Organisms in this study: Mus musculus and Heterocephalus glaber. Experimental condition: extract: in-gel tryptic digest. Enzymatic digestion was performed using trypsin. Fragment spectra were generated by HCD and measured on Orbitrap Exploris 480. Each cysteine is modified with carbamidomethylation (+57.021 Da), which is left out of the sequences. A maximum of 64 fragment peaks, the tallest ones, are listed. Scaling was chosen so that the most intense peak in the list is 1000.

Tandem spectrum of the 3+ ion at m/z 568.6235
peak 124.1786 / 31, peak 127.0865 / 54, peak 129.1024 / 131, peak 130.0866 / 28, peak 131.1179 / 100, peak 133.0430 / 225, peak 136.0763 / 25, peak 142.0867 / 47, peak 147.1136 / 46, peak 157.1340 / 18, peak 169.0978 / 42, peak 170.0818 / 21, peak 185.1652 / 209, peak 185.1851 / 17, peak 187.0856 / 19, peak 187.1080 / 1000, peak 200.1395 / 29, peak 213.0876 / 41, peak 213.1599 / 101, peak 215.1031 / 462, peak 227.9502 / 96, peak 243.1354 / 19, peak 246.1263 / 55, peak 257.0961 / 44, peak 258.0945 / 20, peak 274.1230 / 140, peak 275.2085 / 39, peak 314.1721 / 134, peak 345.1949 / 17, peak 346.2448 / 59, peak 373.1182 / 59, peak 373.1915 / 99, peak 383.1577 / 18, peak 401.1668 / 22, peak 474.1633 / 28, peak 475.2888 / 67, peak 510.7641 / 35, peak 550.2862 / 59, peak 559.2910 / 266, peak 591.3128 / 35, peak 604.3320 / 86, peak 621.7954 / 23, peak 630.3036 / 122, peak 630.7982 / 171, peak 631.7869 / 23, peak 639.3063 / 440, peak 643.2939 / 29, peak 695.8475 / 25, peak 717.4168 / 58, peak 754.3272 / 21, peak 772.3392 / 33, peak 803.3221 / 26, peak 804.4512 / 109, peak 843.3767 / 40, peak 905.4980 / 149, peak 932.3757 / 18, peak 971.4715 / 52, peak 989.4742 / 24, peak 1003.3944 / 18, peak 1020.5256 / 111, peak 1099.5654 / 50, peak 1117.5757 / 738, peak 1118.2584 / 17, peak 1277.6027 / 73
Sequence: DVVICPDTSLEEAKK, 0.99
Modified residues: only the fixed ones; Formula: C72H122N18O27S; Theoretical neutral mass: 1702.8448 Da; Precursor mass error: +2.3 ppm; Cleavages seen: 13 of 14; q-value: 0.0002; Protein: Parkinson disease protein 7 homolog (Park7, G5C551); Residues: 49-63; Species: Heterocephalus glaber; Observed mass: 1702.849 Da; Order not fixed by the main ion series: D1-V2
Marked peaks:
147.1136: y1
275.2085: y2
346.2448: y3
475.2888: y4
604.3320: y5
717.4168: y6
804.4512: y7
905.4980: y8
1020.5256: y9
510.7641: y9++
1117.5757: y10
559.2910: y10++
1277.6027: y11
639.3063: y11++
695.8475: y12++
215.1031: b2
314.1721: b3
129.1024: y1-H2O
130.0866: y1-NH3
1099.5654: y10-H2O
550.2862: y10-H2O++
630.3036: y11-H2O++
630.7982: y11-NH3++
187.1080: a2
185.1652: internal-VI-CO
200.1395: internal-AK
213.0876: internal-PD
213.1599: internal-VI
243.1354: internal-LE
246.1263: internal-IC-CO
274.1230: internal-IC
373.1182: internal-CPD
373.1915: internal-VIC
401.1668: internal-PDTS
474.1633: internal-CPDT
643.2939: internal-PDTSLE
133.0430: imm. C(cam)